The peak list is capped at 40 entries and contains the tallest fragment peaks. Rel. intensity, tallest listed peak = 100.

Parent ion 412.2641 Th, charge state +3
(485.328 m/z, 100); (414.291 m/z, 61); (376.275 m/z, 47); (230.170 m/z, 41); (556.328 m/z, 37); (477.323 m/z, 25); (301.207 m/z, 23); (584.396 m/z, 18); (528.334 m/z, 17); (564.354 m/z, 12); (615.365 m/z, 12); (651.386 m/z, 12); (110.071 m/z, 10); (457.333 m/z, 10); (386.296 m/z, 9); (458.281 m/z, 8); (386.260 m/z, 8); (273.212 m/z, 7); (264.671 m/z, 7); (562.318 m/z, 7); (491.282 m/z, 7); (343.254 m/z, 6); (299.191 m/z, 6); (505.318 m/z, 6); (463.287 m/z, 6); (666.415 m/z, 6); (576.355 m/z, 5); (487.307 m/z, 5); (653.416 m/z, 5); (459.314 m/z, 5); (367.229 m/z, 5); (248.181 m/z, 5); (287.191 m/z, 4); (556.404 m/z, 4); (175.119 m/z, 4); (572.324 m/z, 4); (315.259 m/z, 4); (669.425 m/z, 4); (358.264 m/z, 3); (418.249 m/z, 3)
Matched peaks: 376.275: y(1) +K(tmt); 477.323: y(2) +T; 564.354: y(3) +S; 651.386: y(4) +S; 301.207: b(1) +(tmt)-A; 414.291: b(2) +L; 485.328: b(3) +A; 584.396: b(4) +V; 358.264: y(1)-H2O; 459.314: y(2)-H2O; 653.416: b(5)-H2O; 273.212: a(1); 386.296: a(2); 457.333: a(3); 556.404: a(4); 230.170: intact tag
Suggested sequence: (tmt)-ALAVSSTK(tmt) (high, 99%)
Modifications: a TMT 6/10/11-plex tag on the N-terminus and a TMT 6/10/11-plex tag on K8
Elemental formula: C49[13C]8H101N11[15N]2O16
Calculated mass: 1233.7698 Da
Precursor mass error: +0.5 ppm
Bonds covered: 7 of 7
Organism: Felis catus
Precursor neutral mass: 1233.770 Da

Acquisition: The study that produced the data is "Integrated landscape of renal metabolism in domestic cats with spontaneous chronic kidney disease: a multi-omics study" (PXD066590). Origin (species): Felis catus. Recorded for this sample: material: kidney medulla. Digestion of the proteins employed trypsin. Recorded on Orbitrap Fusion Lumos.